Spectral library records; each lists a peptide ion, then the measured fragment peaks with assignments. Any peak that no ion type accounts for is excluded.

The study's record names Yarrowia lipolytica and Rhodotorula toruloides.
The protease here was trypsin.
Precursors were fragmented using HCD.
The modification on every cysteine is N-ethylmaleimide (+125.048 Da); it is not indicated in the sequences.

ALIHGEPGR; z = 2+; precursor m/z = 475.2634
- (110.071,18) [Imm-H]
- (157.133,13) [a2]
- (158.092,1) [y1-NH3]
- (175.118,4) [y1]
- (185.128,14) [b2]
- (195.087,2) [internal HG]
- (223.155,3) [internal IH-CO]
- (251.149,6) [internal IH]
- (298.211,2) [b3]
- (312.167,4) [y3-NH3]
- (324.130,3) [internal HGE]
- (326.661,100) [y6 2+]
- (329.193,21) [y3]
- (383.203,41) [y7 2+]
- (407.276,6) [a4]
- (435.270,9) [b4]
- (437.212,2) [internal IHGE]
- (439.744,8) [y8 2+]
- (458.235,5) [y4]
- (466.256,3) [prec-H2O 2+]
- (492.296,2) [b5]
- (515.257,62) [y5]
- (621.335,7) [b6]
- (652.315,52) [y6]
- (765.397,13) [y7]
Posterior probability: 99%

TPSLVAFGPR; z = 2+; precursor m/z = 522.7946
- (120.080,5) [Imm-F]
- (157.096,3) [internal PS-CO]
- (167.080,2) [internal PS-H2O]
- (171.112,30) [a2]
- (173.127,10) [internal SL-CO]
- (175.119,3) [y1]
- (181.096,2) [b2-H2O]
- (185.091,9) [internal PS]
- (199.107,35) [b2]
- (201.122,8) [internal SL]
- (268.128,13) [b3-H2O]
- (272.171,3) [y2]
- (280.165,7) [internal PSL-H2O]
- (282.179,2) [internal SLV-H2O]
- (286.139,11) [b3]
- (298.175,8) [internal PSL]
- (300.190,4) [internal SLV]
- (323.685,2) [y6 2+]
- (329.192,14) [y3]
- (371.227,9) [a4]
- (381.213,14) [b4-H2O]
- (397.243,7) [internal PSLV]
- (399.222,15) [b4]
- (414.739,6) [y8-H2O 2+]
- (463.267,4) [y9-H2O 2+]
- (468.280,2) [internal PSLVA]
- (470.298,4) [a5]
- (472.271,84) [y9 2+]
- (476.261,30) [y4]
- (480.281,5) [b5-H2O]
- (498.289,11) [b5]
- (513.789,23) [prec-H2O 2+]
- (547.297,79) [y5]
- (551.321,2) [b6-H2O]
- (569.327,4) [b6]
- (646.366,87) [y6]
- (759.449,36) [y7]
- (828.469,7) [y8-H2O]
- (846.481,100) [y8]
- (943.536,11) [y9]
Posterior probability: 99%

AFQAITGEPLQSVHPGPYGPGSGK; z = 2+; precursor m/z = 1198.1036
- (191.116,8) [a2]
- (200.102,5) [internal QA]
- (347.169,35) [b3]
- (418.207,57) [b4]
- (445.239,8) [y5]
- (502.260,15) [y6]
- (503.298,7) [a5]
- (531.294,17) [b5]
- (632.346,12) [b6]
- (662.364,7) [internal PLQSVH]
- (689.358,8) [b7]
- (762.379,9) [y8]
- (789.401,17) [y16 2+]
- (818.400,28) [b8]
- (819.388,9) [y9]
- (882.441,14) [y18 2+]
- (916.450,100) [y10]
- (932.962,21) [y19 2+]
- (989.491,10) [y20 2+]
- (1025.023,14) [y21 2+]
- (1053.506,19) [y11]
- (1080.542,8) [y22-NH3 2+]
- (1089.053,13) [y22 2+]
- (1189.097,27) [prec-H2O 2+]
- (1239.603,26) [y13]
- (1367.670,10) [y14]
- (1479.750,37) [b14]
- (1577.804,89) [y16]
- (1763.870,24) [y18]
- (1864.914,34) [y19]
Posterior probability: 99%

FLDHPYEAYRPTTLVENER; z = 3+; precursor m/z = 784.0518
- (110.070,4) [Imm-H]
- (120.080,3) [Imm-F]
- (175.117,3) [y1]
- (225.096,2) [internal DH-CO]
- (233.163,4) [a2]
- (235.118,1) [internal HP]
- (253.091,4) [internal DH]
- (376.186,1) [b3]
- (418.203,1) [y3]
- (485.249,10) [a4]
- (513.244,10) [b4]
- (607.826,1) [y10 2+]
- (646.806,3) [b10 2+]
- (658.992,16) [y16 3+]
- (689.351,1) [y11 2+]
- (697.334,13) [y17 3+]
- (724.876,7) [y12 2+]
- (735.029,5) [y18 3+]
- (778.049,16) [prec-H2O 3+]
- (789.399,2) [y13 2+]
- (852.926,1) [b14 2+]
- (870.927,7) [y14 2+]
- (910.450,1) [y15-H2O 2+]
- (910.940,2) [y15-NH3 2+]
- (919.455,100) [y15 2+]
- (966.979,2) [b16 2+]
- (987.986,9) [y16 2+]
- (1023.997,1) [b17 2+]
- (1045.498,17) [y17 2+]
- (1058.540,4) [y9]
- (1088.518,2) [b18 2+]
Posterior probability: 99%